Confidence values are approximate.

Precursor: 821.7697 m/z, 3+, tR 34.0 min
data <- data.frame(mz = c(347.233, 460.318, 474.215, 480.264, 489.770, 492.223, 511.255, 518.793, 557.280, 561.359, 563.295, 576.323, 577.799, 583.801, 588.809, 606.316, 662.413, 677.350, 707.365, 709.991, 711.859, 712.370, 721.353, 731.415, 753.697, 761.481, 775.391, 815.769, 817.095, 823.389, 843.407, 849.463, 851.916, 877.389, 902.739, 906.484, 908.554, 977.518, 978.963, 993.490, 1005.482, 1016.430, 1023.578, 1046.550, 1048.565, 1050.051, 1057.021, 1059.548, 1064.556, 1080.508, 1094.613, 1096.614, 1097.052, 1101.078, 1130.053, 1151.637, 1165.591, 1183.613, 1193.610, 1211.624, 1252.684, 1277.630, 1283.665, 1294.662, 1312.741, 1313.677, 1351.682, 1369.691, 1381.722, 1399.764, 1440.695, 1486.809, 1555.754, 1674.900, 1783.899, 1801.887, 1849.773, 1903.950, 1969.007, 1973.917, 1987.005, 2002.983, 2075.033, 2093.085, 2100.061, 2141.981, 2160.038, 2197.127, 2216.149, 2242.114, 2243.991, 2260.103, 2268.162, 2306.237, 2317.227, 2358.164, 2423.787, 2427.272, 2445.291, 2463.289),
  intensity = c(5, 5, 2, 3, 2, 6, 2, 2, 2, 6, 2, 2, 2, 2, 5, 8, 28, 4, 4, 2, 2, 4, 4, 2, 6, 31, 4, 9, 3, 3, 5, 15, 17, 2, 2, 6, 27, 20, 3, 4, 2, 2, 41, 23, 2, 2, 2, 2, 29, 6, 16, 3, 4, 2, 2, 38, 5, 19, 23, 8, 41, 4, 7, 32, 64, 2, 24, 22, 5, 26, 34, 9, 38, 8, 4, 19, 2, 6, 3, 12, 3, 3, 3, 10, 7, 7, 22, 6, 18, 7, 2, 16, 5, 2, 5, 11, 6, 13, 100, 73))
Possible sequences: {"SAIVQHNVGASFTGADFVTTLVTK": "very high, 99%"}
Calculated mass: 2462.2805 Da
Mass error: +2.7 ppm
Precursor neutral mass: 2462.287 Da
Labelled peaks:
  347.233 y3
  460.318 y4
  480.264 b10-H2O++
  561.359 y5
  576.323 y11++
  606.316 b12++
  662.413 y6
  711.859 b15-H2O++
  761.481 y7
  815.769 precursor-H2O+++
  843.407 b17-NH3++
  849.463 b8
  851.916 b17++
  906.484 b9
  908.554 y8
  977.518 b10
  993.490 b20-H2O++
  1023.578 y9
  1046.550 b11-H2O
  1050.051 b21-H2O++
  1064.556 b11
  1094.613 y10
  1151.637 y11
  1193.610 b12-H2O
  1211.624 b12
  1252.684 y12
  1294.662 b13-H2O
  1351.682 b14-H2O
  1369.691 b14
  1399.764 y13
  1555.754 b16
  1783.899 b18-H2O
  1801.887 b18
  2093.085 y20
  2100.061 b21-NH3
  2216.149 b22
  2317.227 b23
  2463.289 precursor

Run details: Sample organism: Phytophthora nicotianae. Recorded for this sample: material: zoospore flagella membrane fraction; time: zoospore stage; medium: V8 liquid medium, then 2% water agar for 7 days, zoospores released in water; extract: membrane-enriched (Mem-PER), SDS-PAGE gel band in-gel tryptic digest. The digesting enzyme was trypsin. Spectrometer: timsTOF Pro.